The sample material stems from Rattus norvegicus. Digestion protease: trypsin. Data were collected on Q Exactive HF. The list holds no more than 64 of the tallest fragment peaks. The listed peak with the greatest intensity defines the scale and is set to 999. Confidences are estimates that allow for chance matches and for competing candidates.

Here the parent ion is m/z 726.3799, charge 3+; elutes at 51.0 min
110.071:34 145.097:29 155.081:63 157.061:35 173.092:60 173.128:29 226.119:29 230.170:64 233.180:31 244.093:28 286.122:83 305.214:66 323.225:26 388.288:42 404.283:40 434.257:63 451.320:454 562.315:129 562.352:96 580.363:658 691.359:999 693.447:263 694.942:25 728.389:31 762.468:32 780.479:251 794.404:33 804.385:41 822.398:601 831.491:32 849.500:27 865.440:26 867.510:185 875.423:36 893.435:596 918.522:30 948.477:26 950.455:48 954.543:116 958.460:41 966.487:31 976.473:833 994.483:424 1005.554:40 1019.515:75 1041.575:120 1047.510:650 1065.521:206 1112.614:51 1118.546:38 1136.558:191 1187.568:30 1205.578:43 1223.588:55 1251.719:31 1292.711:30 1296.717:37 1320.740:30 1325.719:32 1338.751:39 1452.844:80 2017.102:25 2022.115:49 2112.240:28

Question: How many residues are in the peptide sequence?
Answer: It has 15 residues.

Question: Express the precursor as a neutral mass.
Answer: In daltons, 2176.118, from (m/z − 1.00728) × 3.

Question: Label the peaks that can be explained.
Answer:
- y1 +K[TMTpro], 451.320
- y2 +E, 580.363
- y3 +L, 693.447
- y4 +S, 780.479
- y5 +S, 867.510
- y6 +S, 954.543
- y7 +S, 1041.575
- y8 +A, 1112.614
- b1 +[TMTpro]-E, 434.257
- b2 +Q, 562.315
- b3 +E, 691.359
- b4 +M, 822.398
- b5 +A, 893.435
- b6 +T, 994.483
- b7 +A, 1065.521
- b8 +A, 1136.558
- b9 +S, 1223.588
- y2-H2O, 562.352
- y4-H2O, 762.468
- y5-H2O, 849.500
- b4-H2O, 804.385
- b5-H2O, 875.423
- b6-H2O, 976.473
- b7-H2O, 1047.510
- b8-H2O, 1118.546
- b9-H2O, 1205.578
- a4, 794.404
- a5, 865.440
- a6, 966.487
- int(AT-CO), 145.097
- int(AT-H2O), 155.081
- int(AT), 173.092
- tag ion, 305.214

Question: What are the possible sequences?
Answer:
#1 [TMTpro]-EQEMATAASSSSLEK[TMTpro] - 99%

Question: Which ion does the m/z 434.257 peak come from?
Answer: At m/z 434.257: b1, corresponding to the first residue (E), charge 1+.